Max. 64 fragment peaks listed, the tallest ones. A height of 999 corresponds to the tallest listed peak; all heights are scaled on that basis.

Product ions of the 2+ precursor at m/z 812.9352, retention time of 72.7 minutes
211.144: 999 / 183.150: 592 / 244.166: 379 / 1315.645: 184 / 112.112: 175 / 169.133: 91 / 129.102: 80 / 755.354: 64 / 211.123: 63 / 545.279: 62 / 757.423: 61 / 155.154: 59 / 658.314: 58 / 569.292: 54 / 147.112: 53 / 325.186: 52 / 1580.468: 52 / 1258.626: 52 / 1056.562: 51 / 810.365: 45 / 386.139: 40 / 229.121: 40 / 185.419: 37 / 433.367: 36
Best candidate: (+26)-IAVGSDADIVIWDPK [85%] / other [15%]
PTMs: an acetaldehyde adduct on the N-terminus | Calculated monoisotopic mass: 1623.8508 Da | Precursor mass error: +3.1 ppm | Intensity explained: 81% | Cleavages seen: 8 of 14 | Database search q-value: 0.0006 | Protein match: Dihydropyrimidinase (DPYS, Q14117) | Protein positions: 395-409 | Taxon: Homo sapiens
Marked peaks:
211.144: 999 b_2 / 183.150: 592 a_2 / 244.166: 379 y_2 / 1315.645: 184 y_12 / 112.112: 175 a_1 / 169.133: 91 n/a / 129.102: 80 y_1-H2O / 755.354: 64 b_8 / 211.123: 63 n/a / 545.279: 62 n/a / 757.423: 61 y_6 / 155.154: 59 n/a / 658.314: 58 n/a / 569.292: 54 b_6 / 147.112: 53 y_1 / 325.186: 52 n/a / 1580.468: 52 n/a / 1258.626: 52 y_11 / 1056.562: 51 y_9 / 810.365: 45 n/a / 386.139: 40 n/a / 229.121: 40 n/a / 185.419: 37 n/a / 433.367: 36 n/a

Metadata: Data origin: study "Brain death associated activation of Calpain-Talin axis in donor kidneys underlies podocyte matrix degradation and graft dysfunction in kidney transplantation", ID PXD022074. Source organism: Homo sapiens. The study asks whether proteolytic degradation of podocyte cytoskeletal proteins in kidneys donated after brain death relates to post-transplant graft dysfunction. Pooled donor kidney biopsies from suboptimal and good outcome groups were separated by SDS-PAGE, and gel lanes were cut into slices for protein topography and migration analysis (PROTOMAP). Each pool was run in two aliquot lanes. Conditions of this sample: run type: fraction series; material: kidney cortex biopsy, pooled; fraction: gel slice 12. Enzyme: trypsin. Spectra were acquired on Q Exactive HF.